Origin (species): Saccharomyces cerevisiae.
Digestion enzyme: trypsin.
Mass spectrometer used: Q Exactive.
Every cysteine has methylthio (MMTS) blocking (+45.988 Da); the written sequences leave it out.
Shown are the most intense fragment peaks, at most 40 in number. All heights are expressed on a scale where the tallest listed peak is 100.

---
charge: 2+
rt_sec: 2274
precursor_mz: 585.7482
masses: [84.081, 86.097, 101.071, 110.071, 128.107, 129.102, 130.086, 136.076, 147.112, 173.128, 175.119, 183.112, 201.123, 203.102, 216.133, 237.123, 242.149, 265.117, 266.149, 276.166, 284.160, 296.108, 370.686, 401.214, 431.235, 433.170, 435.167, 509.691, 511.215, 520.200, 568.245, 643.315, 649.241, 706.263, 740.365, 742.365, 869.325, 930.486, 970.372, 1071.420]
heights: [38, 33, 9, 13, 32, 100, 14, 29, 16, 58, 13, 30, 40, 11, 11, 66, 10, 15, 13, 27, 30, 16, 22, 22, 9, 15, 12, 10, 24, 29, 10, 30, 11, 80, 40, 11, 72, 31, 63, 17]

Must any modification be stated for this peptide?
No.

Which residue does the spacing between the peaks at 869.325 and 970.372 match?
Between the peaks lies a gap of 101.047, matching threonine (T), for which the residue mass is 101.048.

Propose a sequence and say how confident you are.
  VTTYGESHCK, probability 99%

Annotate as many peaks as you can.
84.081: imm. K-NH3, 110.071: imm. H, 129.102: y1-H2O, 130.086: y1-NH3, 136.076: imm. Y, 147.112: y1, 173.128: a2, 183.112: b2-H2O, 201.123: b2, 203.102: int(TT), 237.123: int(TY-CO), 265.117: int(TY), 284.160: b3-H2O, 296.108: y2, 433.170: y3, 435.167: y7²⁺, 520.200: y4, 649.241: y5, 706.263: y6, 869.325: y7, 970.372: y8, 1071.420: y9

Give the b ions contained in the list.
b2.

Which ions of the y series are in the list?
y1, y2, y3, y4, y5, y6, y7, y8 and y9.

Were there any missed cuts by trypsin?
Zero.

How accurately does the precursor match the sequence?
Taking 585.7495 as the calculated m/z, the error equals -2.3 ppm.